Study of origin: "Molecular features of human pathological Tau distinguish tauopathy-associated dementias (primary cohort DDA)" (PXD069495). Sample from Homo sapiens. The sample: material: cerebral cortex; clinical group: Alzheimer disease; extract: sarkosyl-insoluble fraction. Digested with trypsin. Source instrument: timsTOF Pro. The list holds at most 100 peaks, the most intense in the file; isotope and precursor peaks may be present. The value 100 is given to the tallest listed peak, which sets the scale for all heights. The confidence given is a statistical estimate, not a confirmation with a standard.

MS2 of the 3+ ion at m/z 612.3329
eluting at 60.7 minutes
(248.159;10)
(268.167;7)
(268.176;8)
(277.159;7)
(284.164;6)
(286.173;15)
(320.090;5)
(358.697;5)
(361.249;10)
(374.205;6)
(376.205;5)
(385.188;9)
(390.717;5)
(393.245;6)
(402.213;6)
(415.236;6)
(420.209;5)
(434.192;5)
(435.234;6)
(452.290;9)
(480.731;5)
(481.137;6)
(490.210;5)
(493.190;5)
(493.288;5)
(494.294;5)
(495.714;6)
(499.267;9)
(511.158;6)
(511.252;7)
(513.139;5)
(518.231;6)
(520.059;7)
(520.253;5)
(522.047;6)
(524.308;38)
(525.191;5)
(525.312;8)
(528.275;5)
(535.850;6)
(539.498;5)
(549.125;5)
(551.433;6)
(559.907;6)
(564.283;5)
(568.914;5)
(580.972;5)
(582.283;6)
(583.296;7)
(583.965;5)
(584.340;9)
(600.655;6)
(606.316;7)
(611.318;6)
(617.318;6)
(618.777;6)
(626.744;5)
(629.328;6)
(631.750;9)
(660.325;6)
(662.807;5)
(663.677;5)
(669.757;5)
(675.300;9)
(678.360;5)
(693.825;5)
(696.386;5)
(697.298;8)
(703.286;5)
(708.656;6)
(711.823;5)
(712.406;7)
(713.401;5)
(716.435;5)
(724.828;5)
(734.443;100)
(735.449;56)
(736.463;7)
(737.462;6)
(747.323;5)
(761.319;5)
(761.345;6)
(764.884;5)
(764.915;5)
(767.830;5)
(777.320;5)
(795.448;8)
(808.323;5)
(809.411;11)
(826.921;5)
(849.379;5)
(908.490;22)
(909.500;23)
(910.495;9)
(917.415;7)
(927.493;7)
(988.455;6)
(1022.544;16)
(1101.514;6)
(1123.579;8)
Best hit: AITIANQTNC(+71.04)PLYITK
Probability: 99%
Elemental formula: C81H135N21O25S | Monoisotopic mass: 1833.9659 Da | Bond coverage: 9 of 15 | Organism: Homo sapiens | Precursor neutral mass: 1833.977 Da
Identified fragments: y_6 734.44 | y_6 isotope 735.45 | y_4 524.31 | y_7 isotope 909.50 | y_7 908.49 | y_8 1022.54 | b_3 286.17 | y_3 361.25 | y_2 248.16 | b_5-H2O 452.29 | b_6 584.34 | C(+71.04)PL internal 385.19 | b_8-H2O 795.45 | y_4 isotope 525.31 | y_9 1123.58 | b_7 712.41 | p-H2O³⁺ 606.32 | b_9 927.49 | b_3-H2O 268.17 | y_10-H2O²⁺ 617.32 | PLY internal 374.21 | b_10 1101.51 | y_6-H2O 716.44